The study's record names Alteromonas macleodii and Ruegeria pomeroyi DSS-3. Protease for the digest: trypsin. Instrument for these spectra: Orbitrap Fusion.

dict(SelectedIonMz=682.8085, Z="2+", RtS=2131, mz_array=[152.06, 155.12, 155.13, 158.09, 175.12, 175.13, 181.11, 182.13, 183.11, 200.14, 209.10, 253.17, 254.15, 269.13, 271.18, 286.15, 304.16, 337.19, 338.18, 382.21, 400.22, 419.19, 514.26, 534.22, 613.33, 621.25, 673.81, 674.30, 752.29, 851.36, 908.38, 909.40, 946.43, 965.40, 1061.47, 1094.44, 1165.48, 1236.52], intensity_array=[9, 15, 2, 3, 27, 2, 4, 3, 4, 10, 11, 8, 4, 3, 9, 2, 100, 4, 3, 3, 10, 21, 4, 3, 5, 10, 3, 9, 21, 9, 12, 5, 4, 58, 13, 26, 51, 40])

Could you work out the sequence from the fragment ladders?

Taking the precursor at m/z 682.8085 with its charge of 2+, we get a neutral mass of 1363.602 Da.

y series, read from the C-terminus, starting from water plus a proton (19.018):
y1 175.12: +156.10 = R
y2 304.16: +129.04 = E
y3 419.19: +115.03 = D
y4 534.22: +115.03 = D
y5 621.25: +87.03 = S
y6 752.29: +131.04 = M
y7 851.36: +99.07 = V
y8 908.38: +57.02 = G
y9 965.40: +57.02 = G
y10 1094.44: +129.04 = E
y11 1165.48: +71.04 = A
y12 1236.52: +71.04 = A
Remainder from the last y ion to MH+: 128.09 = K

Stepping through the b ions from the N-terminus, beginning from a proton (1.007):
b2 200.14: +199.13 = possibly A + K (order not shown)
b3 271.18: +71.04 = A
b4 400.22: +129.04 = E
b(n) 514.26: +114.04 = maybe N, or G + G
b(n) 613.33: +99.07 = V
b(n) 946.43: +333.10 = possibly M(+15.99) + W (order not shown)
b(n) 1061.47: +115.04 = D
Final b -> MH+ less water: 285.13 = possibly E + R, or V + W (order not shown)

Calculated mass 1363.604 Da; matched peptide KAAEGGVMSDDER.

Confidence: high, 99%
Peaks accounted for:
158.09: y1-NH3
175.12: y1
182.13: b2-H2O
183.11: b2-NH3
200.14: b2
253.17: b3-H2O
254.15: b3-NH3
271.18: b3
286.15: y2-H2O
304.16: y2
382.21: b4-H2O
400.22: b4
419.19: y3
514.26: b6
534.22: y4
613.33: b7
621.25: y5
673.81: p-H2O^2
674.30: p-NH3^2
752.29: y6
851.36: y7
908.38: y8
946.43: b10
965.40: y9
1061.47: b11
1094.44: y10
1165.48: y11
1236.52: y12